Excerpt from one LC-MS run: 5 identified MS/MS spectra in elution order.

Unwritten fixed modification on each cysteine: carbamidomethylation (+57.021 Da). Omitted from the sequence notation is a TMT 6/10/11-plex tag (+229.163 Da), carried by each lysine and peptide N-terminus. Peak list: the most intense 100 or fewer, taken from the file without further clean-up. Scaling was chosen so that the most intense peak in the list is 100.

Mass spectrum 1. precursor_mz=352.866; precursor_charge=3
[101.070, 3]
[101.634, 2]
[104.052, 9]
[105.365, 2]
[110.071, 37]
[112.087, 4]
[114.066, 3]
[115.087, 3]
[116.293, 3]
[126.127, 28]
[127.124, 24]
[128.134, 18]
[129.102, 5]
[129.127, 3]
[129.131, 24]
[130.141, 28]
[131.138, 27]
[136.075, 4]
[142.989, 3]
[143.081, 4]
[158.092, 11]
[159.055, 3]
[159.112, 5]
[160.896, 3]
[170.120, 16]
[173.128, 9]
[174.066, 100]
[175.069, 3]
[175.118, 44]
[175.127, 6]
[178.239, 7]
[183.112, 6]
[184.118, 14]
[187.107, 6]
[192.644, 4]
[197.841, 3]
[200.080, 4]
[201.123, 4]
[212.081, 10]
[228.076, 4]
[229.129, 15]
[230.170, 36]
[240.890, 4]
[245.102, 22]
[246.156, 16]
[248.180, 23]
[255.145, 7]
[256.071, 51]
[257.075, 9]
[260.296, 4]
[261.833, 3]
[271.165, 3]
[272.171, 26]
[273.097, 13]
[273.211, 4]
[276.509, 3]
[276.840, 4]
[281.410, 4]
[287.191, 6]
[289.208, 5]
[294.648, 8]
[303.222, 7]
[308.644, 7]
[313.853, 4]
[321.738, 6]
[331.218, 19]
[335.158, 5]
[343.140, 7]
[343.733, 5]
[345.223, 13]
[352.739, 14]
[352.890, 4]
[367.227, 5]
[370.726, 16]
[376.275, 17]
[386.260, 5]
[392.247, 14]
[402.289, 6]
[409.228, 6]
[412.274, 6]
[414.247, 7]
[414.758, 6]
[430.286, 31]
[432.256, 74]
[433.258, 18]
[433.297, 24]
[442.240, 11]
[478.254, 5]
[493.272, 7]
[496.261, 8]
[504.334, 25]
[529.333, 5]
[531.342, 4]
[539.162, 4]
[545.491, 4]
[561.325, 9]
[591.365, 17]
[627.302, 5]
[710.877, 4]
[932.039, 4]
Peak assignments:
ion	m/z
y1	175.118
imm. H	110.071
cleaved tag	230.170
b2	430.286
reporter	126.127
reporter	130.141
reporter	131.138
y2	272.171
reporter	129.131
reporter	127.124
b1	331.218
reporter	128.134
y1-NH3	158.092
imm. M	104.052
b3	561.325
y4	496.261
y2-NH3	255.145
a1	303.222
b2-H2O	412.274
a2	402.289
y3	409.228
y5	627.302
y4-H2O	478.254
imm. R-NH3	112.087
reporter	129.127
Sequences that fit:
  TVMSHPR (99%)
Mods: only the fixed ones

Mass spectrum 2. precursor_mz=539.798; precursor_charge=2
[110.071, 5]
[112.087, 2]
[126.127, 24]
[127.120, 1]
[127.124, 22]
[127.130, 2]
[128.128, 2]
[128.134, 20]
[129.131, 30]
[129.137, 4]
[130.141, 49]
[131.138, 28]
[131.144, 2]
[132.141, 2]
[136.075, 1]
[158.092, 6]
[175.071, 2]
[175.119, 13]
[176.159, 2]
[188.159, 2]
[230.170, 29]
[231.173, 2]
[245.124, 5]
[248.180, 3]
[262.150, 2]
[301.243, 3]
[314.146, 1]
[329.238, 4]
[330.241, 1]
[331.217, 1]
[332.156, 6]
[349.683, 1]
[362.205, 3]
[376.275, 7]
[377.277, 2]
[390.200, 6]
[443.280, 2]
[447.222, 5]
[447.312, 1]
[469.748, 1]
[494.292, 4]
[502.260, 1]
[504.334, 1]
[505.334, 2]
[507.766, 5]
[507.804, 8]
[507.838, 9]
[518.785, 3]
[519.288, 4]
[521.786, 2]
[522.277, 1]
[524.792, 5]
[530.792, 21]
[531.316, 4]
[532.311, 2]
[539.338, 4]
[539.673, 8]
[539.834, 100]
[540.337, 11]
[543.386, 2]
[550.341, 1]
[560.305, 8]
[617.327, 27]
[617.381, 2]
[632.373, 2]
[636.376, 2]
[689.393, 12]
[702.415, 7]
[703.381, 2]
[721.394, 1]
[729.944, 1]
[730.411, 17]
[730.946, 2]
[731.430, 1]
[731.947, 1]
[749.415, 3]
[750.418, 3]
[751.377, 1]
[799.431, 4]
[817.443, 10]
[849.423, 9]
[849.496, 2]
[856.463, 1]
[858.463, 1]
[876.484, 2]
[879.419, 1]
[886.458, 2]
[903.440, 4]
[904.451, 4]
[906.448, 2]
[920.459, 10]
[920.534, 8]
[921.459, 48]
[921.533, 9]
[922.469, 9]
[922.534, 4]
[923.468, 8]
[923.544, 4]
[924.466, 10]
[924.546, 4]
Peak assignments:
ion	m/z
reporter	130.141
reporter	129.131
cleaved tag	230.170
reporter	131.138
b4	617.327
reporter	126.127
reporter	127.124
precursor-H2O 2+	530.792
reporter	128.134
b5	730.411
y1	175.119
y7	689.393
b6	817.443
b3	560.305
a5	702.415
y1-NH3	158.092
b1	390.200
y3-NH3	332.156
y2-NH3	245.124
b2	447.222
y5	519.288
b6-H2O	799.431
reporter	129.137
a1	362.205
reporter	128.128
a3	532.311
cleaved tag isotope	231.173
imm. R-NH3	112.087
y6	632.373
reporter	127.130
reporter	131.144
b7-H2O	886.458
y2	262.150
reporter isotope	132.141
reporter	127.120
y5-NH3	502.260
Sequences that fit:
  CGLGISSR (99%)
Mods: only the fixed ones

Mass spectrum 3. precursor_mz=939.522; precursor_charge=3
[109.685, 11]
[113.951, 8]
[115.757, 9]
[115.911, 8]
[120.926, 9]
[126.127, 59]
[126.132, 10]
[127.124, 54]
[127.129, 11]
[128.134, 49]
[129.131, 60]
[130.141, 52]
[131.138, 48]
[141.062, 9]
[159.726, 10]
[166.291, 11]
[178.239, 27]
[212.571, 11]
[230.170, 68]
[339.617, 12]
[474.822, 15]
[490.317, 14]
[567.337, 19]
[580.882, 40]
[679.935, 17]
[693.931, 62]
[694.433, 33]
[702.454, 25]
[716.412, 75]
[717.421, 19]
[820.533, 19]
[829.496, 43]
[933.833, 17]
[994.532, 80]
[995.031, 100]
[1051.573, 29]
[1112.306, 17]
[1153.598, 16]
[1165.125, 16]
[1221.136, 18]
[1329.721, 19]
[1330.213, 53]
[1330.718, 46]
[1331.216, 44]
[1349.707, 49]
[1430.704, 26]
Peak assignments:
ion	m/z
b11 2+ isotope	995.031
b11 2+	994.532
y4	716.412
cleaved tag	230.170
b6 2+	693.931
reporter	129.131
reporter	126.127
reporter	127.124
reporter	130.141
reporter	128.134
reporter	131.138
y5	829.496
b4 2+	580.882
b6 2+ isotope	694.433
y10	1430.704
b2	702.454
y4 isotope	717.421
b15 2+	1221.136
y2	490.317
reporter	127.129
reporter	126.132
Sequences that fit:
  KDTKPEPMEEDLPENK (90%)
Mods: only the fixed ones

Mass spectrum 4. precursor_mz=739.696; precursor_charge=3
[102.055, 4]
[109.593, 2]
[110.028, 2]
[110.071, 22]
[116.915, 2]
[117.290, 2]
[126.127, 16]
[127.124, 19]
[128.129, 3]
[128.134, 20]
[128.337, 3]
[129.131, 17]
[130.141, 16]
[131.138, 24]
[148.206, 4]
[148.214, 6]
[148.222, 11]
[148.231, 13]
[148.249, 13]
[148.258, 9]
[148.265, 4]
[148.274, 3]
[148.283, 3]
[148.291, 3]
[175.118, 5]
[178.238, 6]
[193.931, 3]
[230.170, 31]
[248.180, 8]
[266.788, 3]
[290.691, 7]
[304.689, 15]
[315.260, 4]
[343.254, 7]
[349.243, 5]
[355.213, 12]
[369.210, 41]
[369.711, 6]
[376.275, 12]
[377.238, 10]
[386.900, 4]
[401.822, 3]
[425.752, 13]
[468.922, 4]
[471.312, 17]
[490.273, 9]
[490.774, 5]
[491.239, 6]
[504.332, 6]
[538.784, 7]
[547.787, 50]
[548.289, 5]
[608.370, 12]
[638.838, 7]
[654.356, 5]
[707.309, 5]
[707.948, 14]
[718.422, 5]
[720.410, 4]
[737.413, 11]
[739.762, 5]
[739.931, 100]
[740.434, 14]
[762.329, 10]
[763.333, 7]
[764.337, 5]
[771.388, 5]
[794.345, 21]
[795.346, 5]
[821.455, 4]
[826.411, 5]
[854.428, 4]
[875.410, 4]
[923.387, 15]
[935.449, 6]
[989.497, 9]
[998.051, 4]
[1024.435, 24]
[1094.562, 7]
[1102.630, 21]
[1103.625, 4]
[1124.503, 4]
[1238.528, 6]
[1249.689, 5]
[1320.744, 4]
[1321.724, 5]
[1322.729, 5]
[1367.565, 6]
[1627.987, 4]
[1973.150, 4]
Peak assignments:
ion	m/z
b7 2+	547.787
b4 2+	369.210
cleaved tag	230.170
reporter	131.138
y9	1024.435
imm. H	110.071
y7	794.345
reporter	128.134
reporter	127.124
reporter	129.131
b2	471.312
reporter	126.127
reporter	130.141
b3 2+	304.689
y8	923.387
b5 2+	425.752
b3	608.370
b4	737.413
b6 2+	490.273
b7	1094.562
b9-H2O 2+	638.838
b1	343.254
b7-H2O 2+	538.784
b4 2+ isotope	369.711
y4	491.239
y11	1238.528
y12	1367.565
y7 isotope	795.346
b7 2+ isotope	548.289
y6	707.309
y1	175.118
b6 2+ isotope	490.774
imm. E	102.055
a1	315.260
reporter	128.129
Sequences that fit:
  LQHELEDVTESSEAMNR (99%)
Mods: only the fixed ones

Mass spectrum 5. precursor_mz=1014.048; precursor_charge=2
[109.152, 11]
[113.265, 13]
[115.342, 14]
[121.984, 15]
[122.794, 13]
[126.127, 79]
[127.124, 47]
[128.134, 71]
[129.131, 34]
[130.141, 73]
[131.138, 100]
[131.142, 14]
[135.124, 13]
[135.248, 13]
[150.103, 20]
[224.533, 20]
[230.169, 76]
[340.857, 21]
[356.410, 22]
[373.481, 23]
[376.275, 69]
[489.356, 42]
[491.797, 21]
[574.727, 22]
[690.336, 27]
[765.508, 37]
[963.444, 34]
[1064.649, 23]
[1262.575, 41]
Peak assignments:
ion	m/z
reporter	131.138
reporter	126.127
cleaved tag	230.169
reporter	130.141
reporter	128.134
y1	376.275
reporter	127.124
y2	489.356
b11	1262.575
y4	765.508
b8	963.444
reporter	129.131
b5	690.336
y7	1064.649
reporter	131.142
Sequences that fit:
  GGNTMTGDAIDYLIK (90%)
Mods: only the fixed ones

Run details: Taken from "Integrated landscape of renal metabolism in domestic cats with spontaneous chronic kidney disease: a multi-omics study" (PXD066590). The origin of the sample is Felis catus. Sample conditions: material: kidney cortex. The protein sample was treated with trypsin for digestion. The instrument was Orbitrap Fusion Lumos.